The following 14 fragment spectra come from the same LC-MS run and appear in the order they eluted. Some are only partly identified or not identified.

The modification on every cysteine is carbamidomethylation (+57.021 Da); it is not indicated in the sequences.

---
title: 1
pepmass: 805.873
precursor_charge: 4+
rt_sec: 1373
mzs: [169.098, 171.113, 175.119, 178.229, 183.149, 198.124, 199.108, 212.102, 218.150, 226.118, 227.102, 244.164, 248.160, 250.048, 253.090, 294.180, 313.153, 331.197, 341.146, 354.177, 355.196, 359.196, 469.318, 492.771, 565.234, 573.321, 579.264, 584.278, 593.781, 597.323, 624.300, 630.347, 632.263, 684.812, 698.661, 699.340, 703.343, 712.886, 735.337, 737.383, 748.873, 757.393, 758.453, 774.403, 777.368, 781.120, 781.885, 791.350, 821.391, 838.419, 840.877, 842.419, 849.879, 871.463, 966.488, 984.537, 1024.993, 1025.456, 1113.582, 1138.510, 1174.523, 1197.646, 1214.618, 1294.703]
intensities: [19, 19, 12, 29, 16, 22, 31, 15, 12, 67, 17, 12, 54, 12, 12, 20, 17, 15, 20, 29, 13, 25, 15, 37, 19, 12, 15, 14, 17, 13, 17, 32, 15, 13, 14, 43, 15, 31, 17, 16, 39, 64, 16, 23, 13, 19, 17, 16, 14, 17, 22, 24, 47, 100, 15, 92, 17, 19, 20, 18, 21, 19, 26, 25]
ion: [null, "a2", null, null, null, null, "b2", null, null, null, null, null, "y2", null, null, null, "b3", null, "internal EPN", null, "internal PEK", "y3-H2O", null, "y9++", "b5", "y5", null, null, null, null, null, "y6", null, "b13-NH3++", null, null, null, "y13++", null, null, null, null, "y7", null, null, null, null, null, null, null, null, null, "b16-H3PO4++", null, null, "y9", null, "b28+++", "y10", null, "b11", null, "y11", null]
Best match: TPNHDGGKHTEPNETT[+79.9663]PLTEPEKGPVETK - likely; alternatively TPNHDGGKHTEPNET[+79.9663]TPLTEPEKGPVETK - unlikely
The doubt is over which residue is modified.

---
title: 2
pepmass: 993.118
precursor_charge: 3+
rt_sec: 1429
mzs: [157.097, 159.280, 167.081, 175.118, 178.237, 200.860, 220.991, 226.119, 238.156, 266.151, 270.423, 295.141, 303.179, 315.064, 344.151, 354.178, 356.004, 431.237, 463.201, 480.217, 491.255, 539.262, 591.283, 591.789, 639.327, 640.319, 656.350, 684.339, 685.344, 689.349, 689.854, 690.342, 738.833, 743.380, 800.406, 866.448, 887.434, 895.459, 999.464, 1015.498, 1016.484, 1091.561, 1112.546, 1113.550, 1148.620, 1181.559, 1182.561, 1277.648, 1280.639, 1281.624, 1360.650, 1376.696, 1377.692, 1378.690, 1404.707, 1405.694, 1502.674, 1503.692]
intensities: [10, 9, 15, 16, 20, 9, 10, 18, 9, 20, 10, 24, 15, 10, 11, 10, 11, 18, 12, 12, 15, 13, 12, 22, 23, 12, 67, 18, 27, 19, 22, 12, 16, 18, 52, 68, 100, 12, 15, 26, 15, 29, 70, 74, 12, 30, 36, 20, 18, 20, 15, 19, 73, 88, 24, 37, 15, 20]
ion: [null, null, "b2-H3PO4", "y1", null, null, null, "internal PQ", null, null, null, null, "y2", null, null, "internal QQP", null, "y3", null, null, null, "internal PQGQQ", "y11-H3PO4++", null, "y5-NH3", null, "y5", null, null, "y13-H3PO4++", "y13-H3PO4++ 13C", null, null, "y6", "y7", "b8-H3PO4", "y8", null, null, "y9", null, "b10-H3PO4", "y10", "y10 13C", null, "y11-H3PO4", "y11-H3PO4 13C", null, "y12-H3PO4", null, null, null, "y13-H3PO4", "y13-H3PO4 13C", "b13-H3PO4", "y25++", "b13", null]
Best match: S[+79.9663]PSQQRLSPQGQQPVS[+79.9663]PQSGSPQQQR - possible; alternatively SPSQQRLS[+79.9663]PQGQQPVS[+79.9663]PQSGSPQQQR - possible
The doubt is over which residue is modified.

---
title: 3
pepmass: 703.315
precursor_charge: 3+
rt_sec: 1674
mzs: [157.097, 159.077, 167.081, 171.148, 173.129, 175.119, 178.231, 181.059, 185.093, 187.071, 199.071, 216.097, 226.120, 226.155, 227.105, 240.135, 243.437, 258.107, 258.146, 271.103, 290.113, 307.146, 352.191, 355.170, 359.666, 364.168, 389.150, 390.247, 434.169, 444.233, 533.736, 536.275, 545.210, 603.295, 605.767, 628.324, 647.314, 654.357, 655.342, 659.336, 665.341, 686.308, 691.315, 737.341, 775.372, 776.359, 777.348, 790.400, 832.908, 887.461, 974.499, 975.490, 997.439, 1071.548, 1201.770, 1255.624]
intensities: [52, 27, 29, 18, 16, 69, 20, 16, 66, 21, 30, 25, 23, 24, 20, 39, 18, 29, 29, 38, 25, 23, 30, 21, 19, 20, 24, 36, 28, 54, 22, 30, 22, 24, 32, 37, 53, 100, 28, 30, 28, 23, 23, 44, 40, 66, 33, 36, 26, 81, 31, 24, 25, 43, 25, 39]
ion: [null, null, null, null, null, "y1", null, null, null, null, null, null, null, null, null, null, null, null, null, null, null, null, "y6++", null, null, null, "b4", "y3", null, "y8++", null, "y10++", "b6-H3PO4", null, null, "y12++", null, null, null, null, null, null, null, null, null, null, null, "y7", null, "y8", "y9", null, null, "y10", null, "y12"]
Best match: M[+15.9949]GPSSS[+79.9663]PIPSPSPSPTDSKR - possible; alternatively M[+15.9949]GPSS[+79.9663]SPIPSPSPSPTDSKR - unlikely; alternatively M[+15.9949]GPS[+79.9663]SSPIPSPSPSPTDSKR - unlikely
The doubt is over which residue is modified.

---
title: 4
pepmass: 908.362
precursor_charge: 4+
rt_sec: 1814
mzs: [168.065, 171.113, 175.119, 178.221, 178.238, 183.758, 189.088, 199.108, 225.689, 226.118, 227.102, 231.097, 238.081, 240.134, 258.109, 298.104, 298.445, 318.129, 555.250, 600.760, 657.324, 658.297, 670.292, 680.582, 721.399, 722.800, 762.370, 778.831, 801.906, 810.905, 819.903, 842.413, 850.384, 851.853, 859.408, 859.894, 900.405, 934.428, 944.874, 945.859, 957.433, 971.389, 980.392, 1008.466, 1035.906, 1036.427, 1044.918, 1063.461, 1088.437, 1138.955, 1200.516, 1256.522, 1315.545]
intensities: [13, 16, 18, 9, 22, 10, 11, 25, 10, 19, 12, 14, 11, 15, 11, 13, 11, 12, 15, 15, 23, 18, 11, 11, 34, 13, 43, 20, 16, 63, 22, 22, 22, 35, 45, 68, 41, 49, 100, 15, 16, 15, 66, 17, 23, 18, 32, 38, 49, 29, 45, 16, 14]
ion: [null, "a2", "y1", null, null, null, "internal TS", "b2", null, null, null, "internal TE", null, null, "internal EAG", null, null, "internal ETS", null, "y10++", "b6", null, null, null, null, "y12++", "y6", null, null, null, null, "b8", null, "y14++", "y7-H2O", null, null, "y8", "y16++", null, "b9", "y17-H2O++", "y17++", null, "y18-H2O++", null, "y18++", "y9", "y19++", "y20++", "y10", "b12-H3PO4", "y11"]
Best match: TPTPLM[+15.9949]ANDS[+79.9663]TETSEAGEEEEDHEGDSENKER - possible; alternatively TPTPLM[+15.9949]ANDST[+79.9663]ETSEAGEEEEDHEGDSENKER - unlikely; alternatively TPT[+79.9663]PLM[+15.9949]ANDSTETSEAGEEEEDHEGDSENKER - unlikely
The doubt is over which residue is modified.

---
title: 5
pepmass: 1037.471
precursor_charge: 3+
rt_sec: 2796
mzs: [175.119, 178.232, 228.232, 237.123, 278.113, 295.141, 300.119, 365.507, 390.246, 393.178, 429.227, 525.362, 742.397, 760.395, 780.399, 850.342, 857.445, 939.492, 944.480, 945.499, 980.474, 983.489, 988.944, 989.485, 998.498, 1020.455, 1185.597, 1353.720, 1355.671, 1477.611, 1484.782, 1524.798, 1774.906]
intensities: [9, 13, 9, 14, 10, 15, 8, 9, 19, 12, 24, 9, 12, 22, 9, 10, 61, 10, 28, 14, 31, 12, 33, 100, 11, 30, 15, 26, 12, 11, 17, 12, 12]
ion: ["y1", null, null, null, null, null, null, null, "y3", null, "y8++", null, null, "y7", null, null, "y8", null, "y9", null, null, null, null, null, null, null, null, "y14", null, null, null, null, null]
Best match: TSTYDNVPTS[+79.9663]PQSQGNPAGALSPPASDSKR - unlikely; alternatively TSTYDNVPTSPQS[+79.9663]QGNPAGALSPPASDSKR - unlikely; alternatively TS[+79.9663]TYDNVPTSPQSQGNPAGALSPPASDSKR - unlikely; alternatively TSTYDNVPT[+79.9663]SPQSQGNPAGALSPPASDSKR - unlikely
The doubt is over which residue is modified.

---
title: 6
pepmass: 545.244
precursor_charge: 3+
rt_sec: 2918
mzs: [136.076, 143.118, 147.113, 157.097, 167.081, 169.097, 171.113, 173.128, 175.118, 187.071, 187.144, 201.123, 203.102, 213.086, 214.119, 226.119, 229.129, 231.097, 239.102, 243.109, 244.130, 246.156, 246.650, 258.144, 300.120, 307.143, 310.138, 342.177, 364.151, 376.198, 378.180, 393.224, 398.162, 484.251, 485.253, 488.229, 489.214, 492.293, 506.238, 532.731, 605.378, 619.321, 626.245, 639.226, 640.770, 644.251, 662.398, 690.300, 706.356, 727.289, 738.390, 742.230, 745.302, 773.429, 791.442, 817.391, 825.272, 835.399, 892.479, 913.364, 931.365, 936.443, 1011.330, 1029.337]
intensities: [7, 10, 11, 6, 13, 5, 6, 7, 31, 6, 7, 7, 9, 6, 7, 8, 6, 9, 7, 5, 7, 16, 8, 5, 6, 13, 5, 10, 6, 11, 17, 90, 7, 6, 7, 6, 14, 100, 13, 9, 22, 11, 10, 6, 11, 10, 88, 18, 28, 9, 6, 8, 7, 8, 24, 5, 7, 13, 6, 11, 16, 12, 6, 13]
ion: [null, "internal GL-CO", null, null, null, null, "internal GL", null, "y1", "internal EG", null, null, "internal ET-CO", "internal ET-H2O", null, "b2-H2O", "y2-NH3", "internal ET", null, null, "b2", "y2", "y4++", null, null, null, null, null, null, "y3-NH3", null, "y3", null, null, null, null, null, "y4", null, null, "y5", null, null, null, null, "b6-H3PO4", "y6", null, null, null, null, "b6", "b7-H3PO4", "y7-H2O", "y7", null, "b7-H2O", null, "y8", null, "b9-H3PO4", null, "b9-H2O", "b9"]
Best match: DKS[+79.9663]DSETEGLVFAR - possible; alternatively DKSDS[+79.9663]ETEGLVFAR - possible
The doubt is over which residue is modified.
Probable second peptide in the scan: VNQIGSVTESLQACK (3+, m/z 545.28): 147.113: y1, 214.119: b2, 307.143: y2, 342.177: b3, 378.180: y3, 506.238: y4, 619.321: y5, 706.356: y6, 835.399: y7, 936.443: y8

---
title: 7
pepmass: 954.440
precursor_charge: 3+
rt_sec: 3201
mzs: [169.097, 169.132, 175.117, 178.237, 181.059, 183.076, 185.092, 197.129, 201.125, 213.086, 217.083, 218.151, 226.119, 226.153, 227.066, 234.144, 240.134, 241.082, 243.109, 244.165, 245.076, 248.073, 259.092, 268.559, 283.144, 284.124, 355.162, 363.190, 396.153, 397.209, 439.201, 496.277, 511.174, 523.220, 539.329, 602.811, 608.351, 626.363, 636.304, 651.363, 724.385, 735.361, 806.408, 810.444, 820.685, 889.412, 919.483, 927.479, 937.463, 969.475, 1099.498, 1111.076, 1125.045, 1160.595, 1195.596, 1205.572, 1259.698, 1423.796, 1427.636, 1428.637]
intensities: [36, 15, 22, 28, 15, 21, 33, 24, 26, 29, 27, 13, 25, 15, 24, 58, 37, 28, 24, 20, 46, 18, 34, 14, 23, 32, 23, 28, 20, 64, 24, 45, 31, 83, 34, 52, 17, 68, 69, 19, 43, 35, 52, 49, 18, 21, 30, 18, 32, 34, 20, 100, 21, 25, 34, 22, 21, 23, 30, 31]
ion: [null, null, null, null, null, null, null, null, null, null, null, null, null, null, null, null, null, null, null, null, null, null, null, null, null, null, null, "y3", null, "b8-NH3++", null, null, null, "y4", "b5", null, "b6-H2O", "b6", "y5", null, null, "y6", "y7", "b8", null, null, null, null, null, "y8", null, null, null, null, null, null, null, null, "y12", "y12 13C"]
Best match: RPVSVSPSSS[+79.9663]QEISENQYAVICSEK - possible; alternatively RPVSVSPSS[+79.9663]SQEISENQYAVICSEK - unlikely
The doubt is over which residue is modified.

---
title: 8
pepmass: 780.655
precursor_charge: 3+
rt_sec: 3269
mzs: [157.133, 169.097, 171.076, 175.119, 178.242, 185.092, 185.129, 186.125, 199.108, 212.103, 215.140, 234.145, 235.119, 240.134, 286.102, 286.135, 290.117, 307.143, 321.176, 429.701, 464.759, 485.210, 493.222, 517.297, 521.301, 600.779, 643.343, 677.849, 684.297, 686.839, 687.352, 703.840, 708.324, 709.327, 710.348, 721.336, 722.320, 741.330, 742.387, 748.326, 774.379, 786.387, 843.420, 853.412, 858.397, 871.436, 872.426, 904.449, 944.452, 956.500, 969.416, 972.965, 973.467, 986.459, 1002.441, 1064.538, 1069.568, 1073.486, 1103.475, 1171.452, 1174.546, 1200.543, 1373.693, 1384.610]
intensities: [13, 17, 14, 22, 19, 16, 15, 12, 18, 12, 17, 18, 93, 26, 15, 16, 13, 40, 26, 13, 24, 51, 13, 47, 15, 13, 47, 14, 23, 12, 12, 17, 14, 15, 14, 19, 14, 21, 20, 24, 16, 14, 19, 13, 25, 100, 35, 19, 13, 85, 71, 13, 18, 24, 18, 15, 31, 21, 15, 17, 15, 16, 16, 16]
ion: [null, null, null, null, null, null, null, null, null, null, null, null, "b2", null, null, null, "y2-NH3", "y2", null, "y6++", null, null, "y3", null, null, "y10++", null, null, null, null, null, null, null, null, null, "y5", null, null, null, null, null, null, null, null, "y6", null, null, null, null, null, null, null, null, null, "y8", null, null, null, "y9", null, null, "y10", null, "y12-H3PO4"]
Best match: HPS[+79.9663]IETLDS[+79.9663]PTGSHVEWCK - likely; alternatively HPSIET[+79.9663]LDS[+79.9663]PTGSHVEWCK - unlikely; alternatively HPS[+79.9663]IET[+79.9663]LDSPTGSHVEWCK - unlikely
The doubt is over which residue is modified.

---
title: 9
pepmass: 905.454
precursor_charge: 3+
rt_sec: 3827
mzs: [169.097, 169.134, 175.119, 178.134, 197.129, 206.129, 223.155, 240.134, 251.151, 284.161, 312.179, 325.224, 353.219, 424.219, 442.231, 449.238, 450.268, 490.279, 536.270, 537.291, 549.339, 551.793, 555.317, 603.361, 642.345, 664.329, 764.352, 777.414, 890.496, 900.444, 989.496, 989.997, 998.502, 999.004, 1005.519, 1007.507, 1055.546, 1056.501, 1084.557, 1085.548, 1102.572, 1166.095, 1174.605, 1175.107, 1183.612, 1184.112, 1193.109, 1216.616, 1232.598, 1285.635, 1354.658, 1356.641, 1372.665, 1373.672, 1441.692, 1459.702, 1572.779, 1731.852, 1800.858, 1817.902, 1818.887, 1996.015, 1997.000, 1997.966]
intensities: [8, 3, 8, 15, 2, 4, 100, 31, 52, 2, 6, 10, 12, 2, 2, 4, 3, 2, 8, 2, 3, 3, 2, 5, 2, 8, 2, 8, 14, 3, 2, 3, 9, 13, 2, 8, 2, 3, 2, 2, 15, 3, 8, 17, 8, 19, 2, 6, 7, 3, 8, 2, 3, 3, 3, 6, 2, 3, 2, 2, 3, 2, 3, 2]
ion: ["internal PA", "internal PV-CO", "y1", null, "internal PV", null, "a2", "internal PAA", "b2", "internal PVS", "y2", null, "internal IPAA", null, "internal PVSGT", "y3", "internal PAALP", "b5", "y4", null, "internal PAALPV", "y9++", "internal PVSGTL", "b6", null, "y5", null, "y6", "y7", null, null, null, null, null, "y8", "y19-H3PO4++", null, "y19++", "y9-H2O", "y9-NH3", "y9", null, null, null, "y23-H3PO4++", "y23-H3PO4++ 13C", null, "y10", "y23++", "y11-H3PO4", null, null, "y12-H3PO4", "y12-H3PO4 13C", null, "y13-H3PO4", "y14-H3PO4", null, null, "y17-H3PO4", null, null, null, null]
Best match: HIPAALPVSGTLSSS[+79.9663]NPDLLQSHHR - possible; alternatively HIPAALPVSGTLSS[+79.9663]SNPDLLQSHHR - unlikely; alternatively HIPAALPVSGTLS[+79.9663]SSNPDLLQSHHR - unlikely
The doubt is over which residue is modified.

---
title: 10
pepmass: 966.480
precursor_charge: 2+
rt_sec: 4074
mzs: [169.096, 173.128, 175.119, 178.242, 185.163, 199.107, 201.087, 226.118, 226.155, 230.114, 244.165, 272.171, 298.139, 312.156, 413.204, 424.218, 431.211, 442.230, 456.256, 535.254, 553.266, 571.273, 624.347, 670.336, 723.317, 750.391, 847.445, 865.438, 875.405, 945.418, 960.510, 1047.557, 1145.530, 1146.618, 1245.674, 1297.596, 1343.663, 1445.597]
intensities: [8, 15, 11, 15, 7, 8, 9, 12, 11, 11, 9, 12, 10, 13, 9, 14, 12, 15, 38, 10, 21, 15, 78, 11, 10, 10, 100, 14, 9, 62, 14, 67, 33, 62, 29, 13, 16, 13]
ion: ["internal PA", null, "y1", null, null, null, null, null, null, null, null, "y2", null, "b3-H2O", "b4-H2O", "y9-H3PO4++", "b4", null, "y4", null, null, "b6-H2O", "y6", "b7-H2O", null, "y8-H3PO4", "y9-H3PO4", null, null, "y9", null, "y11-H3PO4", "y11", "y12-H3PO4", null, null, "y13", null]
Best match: ESITSAVVSLPGS[+79.9663]PAPSPR - confident
Order taken from the database: E1-T4, S5-A6, S9-L10, P11-S13, P14-A15, P16-S17

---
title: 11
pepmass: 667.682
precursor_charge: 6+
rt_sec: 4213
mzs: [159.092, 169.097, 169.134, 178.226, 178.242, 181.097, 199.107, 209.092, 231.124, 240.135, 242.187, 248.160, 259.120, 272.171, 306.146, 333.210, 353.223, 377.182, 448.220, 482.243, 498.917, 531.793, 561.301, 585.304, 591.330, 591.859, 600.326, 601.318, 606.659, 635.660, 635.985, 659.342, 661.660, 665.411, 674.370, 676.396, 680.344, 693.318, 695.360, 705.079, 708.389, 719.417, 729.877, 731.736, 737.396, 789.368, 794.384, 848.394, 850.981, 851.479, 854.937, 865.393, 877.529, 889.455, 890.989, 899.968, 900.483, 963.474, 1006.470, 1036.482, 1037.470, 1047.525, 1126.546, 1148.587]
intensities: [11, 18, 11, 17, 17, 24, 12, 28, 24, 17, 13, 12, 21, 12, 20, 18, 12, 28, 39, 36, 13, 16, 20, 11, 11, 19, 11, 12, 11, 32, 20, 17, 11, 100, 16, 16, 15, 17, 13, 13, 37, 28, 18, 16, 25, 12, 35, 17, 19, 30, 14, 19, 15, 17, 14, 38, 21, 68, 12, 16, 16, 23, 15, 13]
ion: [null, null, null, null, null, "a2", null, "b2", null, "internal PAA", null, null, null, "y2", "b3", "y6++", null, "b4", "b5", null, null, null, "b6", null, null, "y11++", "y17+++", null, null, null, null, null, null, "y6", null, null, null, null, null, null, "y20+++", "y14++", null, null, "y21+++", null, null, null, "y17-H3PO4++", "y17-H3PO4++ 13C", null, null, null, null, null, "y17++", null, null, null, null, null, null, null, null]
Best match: [-17.0265]-QPPAALIKPASS[+79.9663]PPSQSASPVKPPS[+79.9663]PGTPALHVPAKPPR - possible; alternatively [-17.0265]-QPPAALIKPAS[+79.9663]SPPSQSASPVKPPS[+79.9663]PGTPALHVPAKPPR - unlikely; alternatively [-17.0265]-QPPAALIKPASSPPSQSAS[+79.9663]PVKPPS[+79.9663]PGTPALHVPAKPPR - unlikely; alternatively [-17.0265]-QPPAALIKPASS[+79.9663]PPSQSASPVKPPSPGT[+79.9663]PALHVPAKPPR - unlikely
The doubt is over which residue is modified.

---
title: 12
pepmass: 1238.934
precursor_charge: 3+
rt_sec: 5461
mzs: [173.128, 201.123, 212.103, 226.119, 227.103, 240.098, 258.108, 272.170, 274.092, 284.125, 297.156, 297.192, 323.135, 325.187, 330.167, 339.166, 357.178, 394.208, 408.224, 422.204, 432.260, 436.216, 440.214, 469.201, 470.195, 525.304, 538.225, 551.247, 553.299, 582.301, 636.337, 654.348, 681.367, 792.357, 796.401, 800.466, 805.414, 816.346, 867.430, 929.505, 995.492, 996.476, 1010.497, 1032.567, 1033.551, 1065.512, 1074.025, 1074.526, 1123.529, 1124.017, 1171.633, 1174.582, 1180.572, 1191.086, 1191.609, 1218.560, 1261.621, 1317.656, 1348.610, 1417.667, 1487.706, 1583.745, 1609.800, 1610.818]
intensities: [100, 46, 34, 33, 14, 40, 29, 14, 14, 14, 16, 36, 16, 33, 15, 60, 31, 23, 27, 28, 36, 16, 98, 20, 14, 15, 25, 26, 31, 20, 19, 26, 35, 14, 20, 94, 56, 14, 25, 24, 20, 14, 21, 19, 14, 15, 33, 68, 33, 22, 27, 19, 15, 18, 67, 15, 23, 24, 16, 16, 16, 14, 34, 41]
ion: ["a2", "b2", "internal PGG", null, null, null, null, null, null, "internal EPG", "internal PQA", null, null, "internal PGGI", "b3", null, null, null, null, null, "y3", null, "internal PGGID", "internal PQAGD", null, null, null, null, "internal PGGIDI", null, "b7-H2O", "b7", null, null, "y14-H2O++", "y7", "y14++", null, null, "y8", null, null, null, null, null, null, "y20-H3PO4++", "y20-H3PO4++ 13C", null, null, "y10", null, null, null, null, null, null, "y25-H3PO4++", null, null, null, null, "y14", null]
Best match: SIEPGGIDITLSSSLPQAGDS[+79.9663]PPEDNKEPGTLWVK - likely

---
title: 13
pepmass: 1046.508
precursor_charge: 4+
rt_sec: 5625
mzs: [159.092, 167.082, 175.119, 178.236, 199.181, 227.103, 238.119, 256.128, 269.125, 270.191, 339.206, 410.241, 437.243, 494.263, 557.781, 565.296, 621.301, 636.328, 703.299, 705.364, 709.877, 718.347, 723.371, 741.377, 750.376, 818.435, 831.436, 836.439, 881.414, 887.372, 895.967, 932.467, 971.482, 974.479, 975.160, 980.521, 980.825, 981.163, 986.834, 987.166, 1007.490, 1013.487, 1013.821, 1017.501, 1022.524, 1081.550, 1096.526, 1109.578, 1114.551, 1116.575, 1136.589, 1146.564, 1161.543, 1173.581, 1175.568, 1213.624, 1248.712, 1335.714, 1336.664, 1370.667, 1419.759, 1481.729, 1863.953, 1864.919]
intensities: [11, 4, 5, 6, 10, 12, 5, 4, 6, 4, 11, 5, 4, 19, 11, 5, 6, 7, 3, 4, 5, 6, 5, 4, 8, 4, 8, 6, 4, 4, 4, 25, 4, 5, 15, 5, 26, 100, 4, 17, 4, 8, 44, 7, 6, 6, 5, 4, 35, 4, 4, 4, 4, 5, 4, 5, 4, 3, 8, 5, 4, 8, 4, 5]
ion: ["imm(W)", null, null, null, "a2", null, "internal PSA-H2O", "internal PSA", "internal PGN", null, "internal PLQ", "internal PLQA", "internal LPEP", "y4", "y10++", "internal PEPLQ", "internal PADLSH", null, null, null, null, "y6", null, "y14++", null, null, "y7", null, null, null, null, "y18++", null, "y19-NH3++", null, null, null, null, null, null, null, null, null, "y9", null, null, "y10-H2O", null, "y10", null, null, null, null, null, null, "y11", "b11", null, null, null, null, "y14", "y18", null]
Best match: LLPEPLQASLWS[+79.9663]PSAVCGMTTPPTSPGNVPADLSHPYSK - unlikely; alternatively LLPEPLQASLWSPSAVCGMTT[+79.9663]PPTSPGNVPADLSHPYSK - unlikely; alternatively LLPEPLQASLWSPS[+79.9663]AVCGMTTPPTSPGNVPADLSHPYSK - unlikely; alternatively LLPEPLQASLWSPSAVCGMT[+79.9663]TPPTSPGNVPADLSHPYSK - unlikely
The doubt is over which residue is modified.

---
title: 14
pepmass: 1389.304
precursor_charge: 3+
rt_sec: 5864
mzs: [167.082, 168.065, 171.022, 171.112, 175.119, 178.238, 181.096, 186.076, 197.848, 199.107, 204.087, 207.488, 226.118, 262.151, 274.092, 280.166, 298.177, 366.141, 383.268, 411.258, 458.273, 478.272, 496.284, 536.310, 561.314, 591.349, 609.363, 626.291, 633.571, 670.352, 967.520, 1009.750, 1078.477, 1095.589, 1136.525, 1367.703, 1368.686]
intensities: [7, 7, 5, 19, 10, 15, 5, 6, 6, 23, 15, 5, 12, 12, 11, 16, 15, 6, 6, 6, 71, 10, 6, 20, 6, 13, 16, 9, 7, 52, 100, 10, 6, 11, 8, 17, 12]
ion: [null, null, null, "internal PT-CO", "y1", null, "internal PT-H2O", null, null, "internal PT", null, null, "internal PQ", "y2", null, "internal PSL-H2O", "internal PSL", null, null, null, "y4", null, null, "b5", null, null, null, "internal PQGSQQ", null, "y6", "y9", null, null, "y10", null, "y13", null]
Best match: [-17.0265]-QILPTPS[+79.9663]LIPTIQEEEDSDEDCPQGSQQPSLPDPVSR - unlikely; alternatively [-17.0265]-QILPTPSLIPTIQEEEDS[+79.9663]DEDCPQGSQQPSLPDPVSR - unlikely; alternatively [-17.0265]-QILPTPSLIPT[+79.9663]IQEEEDSDEDCPQGSQQPSLPDPVSR - unlikely
The doubt is over which residue is modified.

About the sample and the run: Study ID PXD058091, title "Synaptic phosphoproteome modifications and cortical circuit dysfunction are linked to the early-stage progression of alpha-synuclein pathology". Sample: Mus musculus. Sample conditions: strain: C57; material: sensorimotor cortex homogenate; treatment: alpha-synuclein preformed fibrils; time: 3 months post-injection; extract: phosphopeptide enrichment (PolyMAC). The peptides come from proteins digested with trypsin. Measured on Orbitrap Fusion Lumos (HCD).